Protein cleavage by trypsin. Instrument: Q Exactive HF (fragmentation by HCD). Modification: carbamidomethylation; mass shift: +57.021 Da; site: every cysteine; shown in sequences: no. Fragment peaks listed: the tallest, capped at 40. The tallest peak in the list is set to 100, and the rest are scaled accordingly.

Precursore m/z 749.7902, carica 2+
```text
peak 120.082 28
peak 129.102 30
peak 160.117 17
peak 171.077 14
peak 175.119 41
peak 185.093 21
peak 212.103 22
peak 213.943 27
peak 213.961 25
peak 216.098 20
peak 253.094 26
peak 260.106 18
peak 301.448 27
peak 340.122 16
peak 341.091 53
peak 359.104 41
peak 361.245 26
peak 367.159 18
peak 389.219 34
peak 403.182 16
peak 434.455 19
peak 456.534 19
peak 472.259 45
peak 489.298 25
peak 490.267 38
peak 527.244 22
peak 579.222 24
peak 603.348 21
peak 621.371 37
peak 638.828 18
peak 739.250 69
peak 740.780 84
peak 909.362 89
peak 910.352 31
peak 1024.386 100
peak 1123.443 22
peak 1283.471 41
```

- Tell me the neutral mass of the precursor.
  In daltons, 1497.566, from (m/z − 1.00728) × 2.

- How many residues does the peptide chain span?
  A total of 12 residues.

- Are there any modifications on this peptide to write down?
  Modifications to report: none.

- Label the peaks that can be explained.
  y1	175.12
y4	579.22
y5	739.25
y7	909.36
y8	1024.39
y9	1123.44
y10	1283.47
b2	216.10
b3-NH3	359.10
p-H2O++	740.78
CV internal	260.11

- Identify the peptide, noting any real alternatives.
  QSCVDGLCECDR (99%)

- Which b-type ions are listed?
  b2.

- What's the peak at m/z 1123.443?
  The peak at m/z 1123.443 belongs to y9, i.e. the last 9 residues (VDGLCECDR), charge 1+.

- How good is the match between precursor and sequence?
  The mass error is +0.8 ppm, as the calculated m/z is 749.7896.

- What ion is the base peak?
  That's y8 at m/z 1024.386, in other words the last 8 residues (DGLCECDR), charge 1+.